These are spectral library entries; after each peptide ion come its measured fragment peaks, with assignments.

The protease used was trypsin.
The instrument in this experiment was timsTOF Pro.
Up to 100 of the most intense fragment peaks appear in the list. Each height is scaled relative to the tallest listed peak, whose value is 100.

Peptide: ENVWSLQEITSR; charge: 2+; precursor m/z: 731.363
(226.08, 10) <b(2)-H2O>; (227.08, 6); (258.16, 5);
(290.10, 5); (297.41, 4); (298.16, 6);
(301.17, 4); (315.17, 5) <a(3)>; (325.14, 11) <b(3)-H2O>;
(329.12, 5); (336.12, 5); (339.68, 7);
(343.16, 16) <b(3)>; (355.17, 4); (363.19, 6) <y(3)>;
(385.17, 8); (394.14, 4); (432.25, 6);
(473.24, 5); (476.28, 11) <y(4)>; (484.21, 10);
(485.21, 6); (487.25, 7); (501.24, 5) <a(4)>;
(511.23, 8) <b(4)-H2O>; (515.26, 5) <internal WSLQ>; (518.72, 7);
(524.22, 5); (529.23, 4) <b(4)>; (533.27, 6);
(560.29, 5) <y(9)^2+>; (561.29, 10); (579.33, 5);
(581.26, 6); (584.75, 13); (598.25, 4);
(601.81, 6); (605.32, 19) <y(5)>; (607.31, 15);
(607.32, 6); (608.27, 5); (609.31, 5);
(614.57, 8); (617.27, 9); (623.27, 5);
(625.26, 6); (631.25, 7); (631.56, 5);
(644.56, 5); (667.23, 5); (682.34, 5);
(686.65, 5); (696.76, 5); (709.25, 8);
(710.27, 6); (712.32, 5) <b(6)-NH3>; (713.74, 4);
(713.84, 10); (714.25, 6); (714.33, 4);
(716.35, 8) <y(6)-NH3>; (720.36, 12); (723.35, 11);
(723.84, 5); (727.34, 5); (728.32, 5);
(729.35, 12) <b(6)>; (733.38, 26) <y(6)>; (733.82, 6);
(735.15, 5); (745.34, 6); (757.38, 6);
(827.49, 6); (833.43, 6); (833.47, 5);
(846.46, 29) <y(7)>; (847.45, 9); (859.38, 5);
(863.40, 5); (900.51, 5); (916.45, 7) <y(8)-NH3>;
(931.39, 4); (933.49, 100) <y(8)>; (934.47, 6);
(952.42, 5); (964.48, 5); (968.44, 7) <b(8)-H2O>;
(1003.54, 7); (1004.52, 10); (1057.95, 5);
(1060.49, 5); (1060.56, 4); (1092.38, 5);
(1117.59, 7); (1119.56, 27) <y(9)>; (1120.57, 37) <y(9) 13C>;
(1150.52, 6); (1168.50, 6); (1203.64, 6);
(1218.61, 6)
Confidence: 99%

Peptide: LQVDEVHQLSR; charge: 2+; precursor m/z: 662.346
(216.16, 12); (227.14, 11); (235.11, 17);
(242.17, 9); (253.12, 9); (257.15, 17);
(267.12, 14); (344.14, 14) <internal VDE>; (350.14, 14);
(356.18, 10); (375.24, 9) <y(3)>; (382.20, 11);
(395.25, 12); (409.21, 9); (426.23, 14) <y(7)-NH3^2+>;
(428.64, 13); (444.64, 10); (456.24, 9) <b(4)>;
(458.25, 9); (470.20, 9); (475.15, 8);
(476.15, 8); (476.24, 12); (492.31, 16);
(494.18, 16); (498.23, 8); (498.66, 10);
(500.20, 10); (503.29, 31) <y(4)>; (512.17, 12);
(522.19, 9); (523.76, 13); (525.65, 15);
(526.25, 10); (534.29, 10); (536.11, 9);
(542.28, 15); (543.18, 12); (548.20, 8);
(564.68, 16); (566.17, 10); (572.15, 8);
(587.70, 10); (588.19, 14); (589.74, 11);
(594.24, 9); (597.30, 48) <y(10)-NH3^2+>; (598.21, 13);
(598.28, 9); (605.81, 11) <y(10)^2+>; (610.25, 15);
(610.80, 29); (614.27, 23); (616.30, 12);
(624.32, 11); (630.36, 13); (631.76, 10);
(640.35, 100) <y(5)>; (640.74, 13); (642.35, 14);
(643.31, 10); (644.83, 10); (645.19, 12);
(645.33, 15); (646.14, 8); (653.27, 11);
(653.70, 9); (654.29, 9); (654.31, 26);
(654.73, 9); (682.17, 9); (682.28, 10);
(683.28, 10); (684.35, 13) <b(6)>; (691.30, 12);
(705.37, 9); (708.34, 20); (739.40, 22);
(750.38, 10); (781.40, 9); (804.37, 13) <b(7)-NH3>;
(821.43, 9) <b(7)>; (824.16, 8); (840.39, 10);
(863.23, 17); (868.36, 10); (868.46, 35) <y(7)>;
(870.46, 14); (881.44, 9); (910.43, 10);
(956.36, 9); (983.48, 33) <y(8)>; (984.48, 57);
(999.48, 9); (1082.54, 56) <y(9)>; (1084.33, 12);
(1090.47, 20); (1093.53, 10); (1108.62, 9);
(1300.51, 9)
Confidence: 99%

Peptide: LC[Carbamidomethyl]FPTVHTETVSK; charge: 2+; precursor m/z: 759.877
(280.11, 14); (295.14, 11); (298.17, 7);
(332.14, 10); (341.13, 13); (394.19, 6);
(413.20, 15); (456.12, 13); (496.23, 15);
(515.73, 16); (519.79, 20); (521.47, 6);
(541.25, 10); (542.56, 17); (549.78, 17) <y(10)^2+>;
(551.26, 8); (552.51, 16); (554.77, 10);
(557.22, 11); (563.29, 19) <y(5)>; (564.22, 7);
(570.65, 14); (572.28, 13); (594.28, 25);
(598.32, 17); (599.34, 6); (617.56, 7);
(623.32, 100) <y(11)^2+>; (628.31, 15); (637.31, 11);
(644.71, 7); (647.23, 12); (647.31, 24) <y(6)-NH3>;
(653.30, 12); (655.31, 11); (659.29, 12);
(664.34, 7) <y(6)>; (665.34, 13); (665.86, 16);
(667.25, 9); (673.31, 10); (673.64, 7);
(686.82, 14) <b(12)^2+>; (688.29, 12); (702.00, 5);
(703.34, 13) <y(12)^2+>; (704.33, 44); (720.31, 11);
(729.34, 10); (731.81, 18); (738.30, 12);
(741.37, 9); (742.87, 10); (743.74, 16);
(746.38, 17); (750.37, 14); (750.86, 30) <precursor-H2O^2+>;
(750.90, 12); (751.38, 15) <precursor-NH3^2+>; (752.37, 13);
(761.84, 11); (761.86, 13); (762.41, 14);
(762.86, 15); (762.89, 4); (783.38, 8) <y(7)-H2O>;
(801.41, 35) <y(7)>; (803.39, 12); (803.40, 6);
(810.39, 8); (827.41, 15); (847.43, 8);
(860.38, 13); (865.43, 18); (868.37, 15);
(900.45, 20); (900.47, 14) <y(8)>; (952.46, 8);
(980.47, 10); (988.49, 10); (993.43, 13);
(1001.53, 9) <y(9)>; (1063.54, 7); (1069.51, 10);
(1081.47, 13); (1083.44, 6); (1084.17, 7);
(1087.50, 7); (1098.58, 59) <y(10)>; (1099.56, 14);
(1100.58, 23); (1102.58, 11); (1245.61, 10);
(1245.67, 11) <y(11)>; (1246.64, 18); (1260.61, 13);
(1263.64, 13); (1285.60, 6) <b(11)>; (1372.61, 13);
(1373.64, 5)
Confidence: 99%

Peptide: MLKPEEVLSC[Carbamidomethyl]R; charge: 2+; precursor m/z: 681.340
(217.13, 6) <a(2)>; (219.15, 4); (242.18, 5);
(304.13, 7); (311.13, 6); (315.15, 3);
(330.16, 4); (337.34, 10); (356.17, 5) <b(6)-NH3^2+>;
(370.12, 4); (373.22, 5) <b(3)>; (386.16, 3);
(392.21, 4); (428.04, 4); (440.22, 4);
(451.69, 5); (455.20, 3); (463.24, 4);
(474.15, 7); (484.29, 4); (485.27, 7);
(488.57, 4); (495.23, 6) <y(8)^2+>; (496.19, 4);
(500.11, 4); (511.17, 5); (513.26, 6);
(518.24, 5) <y(4)-NH3>; (524.22, 4); (532.26, 4);
(535.26, 3) <y(4)>; (538.24, 7); (542.59, 9);
(545.27, 5); (552.75, 5); (559.28, 30) <y(9)^2+>;
(560.27, 5); (571.26, 5); (576.77, 6);
(577.22, 6); (585.37, 3); (587.56, 4);
(593.31, 3); (596.78, 4); (598.23, 5);
(601.27, 6); (607.22, 3); (615.38, 4);
(615.82, 6) <y(10)^2+>; (618.30, 8); (623.82, 4);
(624.79, 6); (625.27, 3); (630.33, 5);
(634.33, 9) <y(5)>; (637.76, 5); (643.82, 4);
(650.38, 3); (658.79, 4); (666.73, 4);
(667.83, 4); (671.37, 5); (672.83, 4) <precursor-NH3^2+>;
(673.28, 4); (673.53, 7); (673.72, 5);
(674.32, 3); (701.33, 4); (718.38, 4);
(730.36, 3); (740.37, 4); (756.31, 4);
(762.41, 6); (763.37, 13) <y(6)>; (764.36, 3);
(764.46, 3); (768.37, 5); (782.88, 6);
(791.24, 6); (796.38, 3); (811.33, 4);
(825.46, 4); (852.40, 3); (875.38, 3) <y(7)-NH3>;
(892.41, 4) <y(7)>; (893.41, 6); (895.44, 4);
(897.44, 5); (961.45, 6); (967.40, 4);
(969.47, 4); (989.46, 100) <y(8)>; (990.15, 3);
(993.69, 4); (1002.57, 3); (1072.53, 4);
(1103.51, 5); (1117.55, 10) <y(9)>; (1119.57, 3);
(1169.61, 8)
Confidence: 99%

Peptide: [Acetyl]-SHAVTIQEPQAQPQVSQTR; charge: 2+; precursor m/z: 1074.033
(147.60, 3); (237.99, 3); (240.19, 3);
(317.00, 8); (338.15, 32) <b(3)>; (338.46, 3);
(346.47, 3); (350.60, 3); (390.16, 34);
(409.22, 26) <internal HAVT>; (415.60, 3); (458.21, 21);
(477.54, 3); (491.25, 22); (491.26, 41) <y(4)>;
(494.23, 36); (538.25, 22) <b(5)>; (633.33, 25) <b(6)-H2O>;
(651.32, 35); (651.34, 37) <b(6)>; (719.38, 28);
(762.39, 26) <b(7)-NH3>; (764.35, 24); (779.38, 26) <b(14)^2+>;
(779.40, 39); (779.41, 44) <b(7)>; (815.43, 62) <y(7)>;
(816.43, 77); (840.56, 3); (892.45, 36);
(908.41, 31); (908.44, 100) <b(8)>; (911.42, 34);
(935.85, 29); (943.40, 16); (943.50, 13) <y(8)>;
(970.49, 21); (973.46, 31); (975.58, 24);
(1007.49, 32); (1041.98, 7); (1050.41, 17);
(1052.04, 4); (1052.54, 16); (1064.22, 3);
(1066.05, 32); (1066.51, 31); (1070.75, 17);
(1077.06, 32); (1077.21, 14); (1077.35, 26);
(1077.47, 7); (1077.94, 8); (1077.97, 15);
(1078.19, 3); (1078.91, 19); (1079.30, 23);
(1079.89, 19); (1080.03, 9); (1081.43, 4);
(1082.18, 4); (1082.32, 18); (1099.49, 12);
(1147.64, 3); (1204.59, 23) <b(11)>; (1239.64, 72) <y(11)>;
(1240.62, 24); (1332.64, 4) <b(12)>; (1335.65, 23);
(1368.67, 11); (1368.69, 19) <y(12)>; (1368.76, 14);
(1370.66, 27); (1466.76, 3); (1496.74, 9) <y(13)>;
(1613.81, 23); (1623.59, 12); (1657.85, 10)
Confidence: 99%